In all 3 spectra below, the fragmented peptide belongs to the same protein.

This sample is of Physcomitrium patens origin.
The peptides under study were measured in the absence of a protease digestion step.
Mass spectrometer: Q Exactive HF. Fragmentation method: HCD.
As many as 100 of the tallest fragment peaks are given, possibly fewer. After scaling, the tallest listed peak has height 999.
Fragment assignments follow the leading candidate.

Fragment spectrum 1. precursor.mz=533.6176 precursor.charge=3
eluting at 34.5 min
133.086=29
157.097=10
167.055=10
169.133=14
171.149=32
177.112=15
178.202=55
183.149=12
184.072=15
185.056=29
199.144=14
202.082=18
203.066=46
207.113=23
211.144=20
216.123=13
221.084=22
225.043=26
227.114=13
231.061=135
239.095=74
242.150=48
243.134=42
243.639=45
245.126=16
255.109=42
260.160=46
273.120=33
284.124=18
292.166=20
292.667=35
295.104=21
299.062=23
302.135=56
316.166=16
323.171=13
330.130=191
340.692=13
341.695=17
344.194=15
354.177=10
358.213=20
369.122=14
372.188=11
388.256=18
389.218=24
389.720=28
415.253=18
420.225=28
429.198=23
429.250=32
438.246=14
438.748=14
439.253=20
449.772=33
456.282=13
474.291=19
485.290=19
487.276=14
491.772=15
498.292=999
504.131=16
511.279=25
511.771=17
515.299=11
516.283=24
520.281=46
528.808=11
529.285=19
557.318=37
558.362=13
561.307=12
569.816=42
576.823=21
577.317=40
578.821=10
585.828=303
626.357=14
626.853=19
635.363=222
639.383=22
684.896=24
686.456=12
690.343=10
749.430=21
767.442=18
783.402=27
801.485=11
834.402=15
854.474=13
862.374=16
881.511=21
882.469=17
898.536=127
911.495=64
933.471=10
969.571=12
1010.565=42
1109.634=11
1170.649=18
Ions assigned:
ion	m/z
y2 +QL	260.16
y3 +K	388.26
y5 +GL	558.36
y6 +K	686.46
y7 +D	801.49
y8 +P	898.54
y8++	449.77
y9 +A	969.57
y9++	485.29
y10++ +S	528.81
y11++ +G	557.32
y12 +G	1170.65
y12++	585.83
y13++ +V	635.36
y14++ +V	684.90
b2 +DD	231.06
b3 +V	330.13
b4 +V	429.20
y2-H2O	242.15
y2-NH3	243.13
y8-NH3	881.51
y12-H2O++	576.82
y12-NH3++	577.32
y13-H2O++	626.36
y13-NH3++	626.85
a2	203.07
a3	302.14
internal GGS-H2O	184.07
internal GGS	202.08
internal GGSA	273.12
internal APD	284.12
internal PDKGLK	639.38
Top hit: DDVVGGSAPDKGLKQL, 0.99

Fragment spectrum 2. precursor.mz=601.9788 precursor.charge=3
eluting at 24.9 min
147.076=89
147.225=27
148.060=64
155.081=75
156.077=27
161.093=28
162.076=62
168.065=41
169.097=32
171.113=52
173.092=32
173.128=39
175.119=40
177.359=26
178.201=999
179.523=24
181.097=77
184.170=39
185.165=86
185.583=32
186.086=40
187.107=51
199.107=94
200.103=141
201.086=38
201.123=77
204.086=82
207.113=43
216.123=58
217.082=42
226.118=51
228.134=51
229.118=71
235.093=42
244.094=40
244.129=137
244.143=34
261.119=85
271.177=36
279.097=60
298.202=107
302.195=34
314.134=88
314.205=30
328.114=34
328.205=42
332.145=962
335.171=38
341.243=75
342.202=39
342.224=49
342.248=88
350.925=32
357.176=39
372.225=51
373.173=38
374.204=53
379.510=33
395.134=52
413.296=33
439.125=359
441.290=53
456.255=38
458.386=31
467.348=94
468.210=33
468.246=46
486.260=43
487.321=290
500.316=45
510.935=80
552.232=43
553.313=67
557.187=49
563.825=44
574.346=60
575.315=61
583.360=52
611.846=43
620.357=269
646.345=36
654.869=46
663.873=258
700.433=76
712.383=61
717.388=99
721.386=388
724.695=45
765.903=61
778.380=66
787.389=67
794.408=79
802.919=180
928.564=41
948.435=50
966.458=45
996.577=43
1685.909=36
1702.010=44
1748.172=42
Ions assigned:
ion	m/z
y1 +Q	147.08
y2 +P	244.13
y3 +K	372.23
y4 +K	500.32
y6 +SI	700.43
y11++	620.36
y12++ +S	663.87
y13++ +D	721.39
y14++ +Y	802.92
b3 +AGA	200.10
y2-H2O	226.12
y11-NH3++	611.85
y12-H2O++	654.87
y13-H2O++	712.38
y14-NH3++	794.41
internal ISI	314.21
Top hit: AGAYDSPSQNISIKKPQ, 0.99

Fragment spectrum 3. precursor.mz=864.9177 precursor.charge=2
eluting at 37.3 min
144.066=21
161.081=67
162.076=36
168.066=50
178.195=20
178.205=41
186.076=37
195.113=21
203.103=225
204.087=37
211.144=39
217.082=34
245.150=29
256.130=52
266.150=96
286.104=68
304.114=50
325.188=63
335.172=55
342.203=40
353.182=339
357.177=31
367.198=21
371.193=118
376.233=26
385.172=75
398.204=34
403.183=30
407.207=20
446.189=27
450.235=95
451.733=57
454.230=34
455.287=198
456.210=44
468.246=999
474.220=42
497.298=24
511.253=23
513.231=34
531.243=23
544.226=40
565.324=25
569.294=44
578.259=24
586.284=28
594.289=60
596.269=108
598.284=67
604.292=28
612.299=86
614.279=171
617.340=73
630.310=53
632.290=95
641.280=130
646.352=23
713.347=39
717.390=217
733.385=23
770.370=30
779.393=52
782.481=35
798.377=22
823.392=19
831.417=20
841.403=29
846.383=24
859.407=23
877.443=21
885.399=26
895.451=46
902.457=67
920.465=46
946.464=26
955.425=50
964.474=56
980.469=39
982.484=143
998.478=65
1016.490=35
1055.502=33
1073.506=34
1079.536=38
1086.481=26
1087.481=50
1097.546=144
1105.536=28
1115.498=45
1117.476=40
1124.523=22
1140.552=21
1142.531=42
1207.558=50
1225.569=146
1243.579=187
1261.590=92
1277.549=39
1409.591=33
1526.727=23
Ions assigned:
ion	m/z
y2 +SP	203.10
y4 +PA	371.19
y5 +P	468.25
y6 +T	569.29
y8 +GS	713.35
y12	1097.55
b2 +TD	217.08
b3 +S	304.11
b4 +V	403.18
b5 +A	474.22
b6 +G	531.24
b7 +T	632.29
b11	1016.49
b12 +G	1073.51
b14 +ST	1261.59
b17 +PPA	1526.73
y3-H2O	256.13
y4-H2O	353.18
y5-H2O	450.24
y10-H2O	895.45
y11-H2O	982.48
y12-H2O	1079.54
b3-H2O	286.10
b4-H2O	385.17
b5-H2O	456.21
b6-H2O	513.23
b7-H2O	614.28
b10-H2O	885.40
b11-H2O	998.48
b12-H2O	1055.50
b13-H2O	1142.53
b14-H2O	1243.58
a7	604.29
internal PP	195.11
internal PPA	266.15
internal TPPA	367.20
Top hit: TDSVAGTPSSLGSTPPASP, 0.99

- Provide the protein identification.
  Uncharacterized protein (LOC112292757, A0A2K1JC63).

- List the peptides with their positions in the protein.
  DDVVGGSAPDKGLKQL (10-25), AGAYDSPSQNISIKKPQ (49-65), TDSVAGTPSSLGSTPPASP (72-90).

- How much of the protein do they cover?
  They account for 52 of the protein's 150 residues (35%).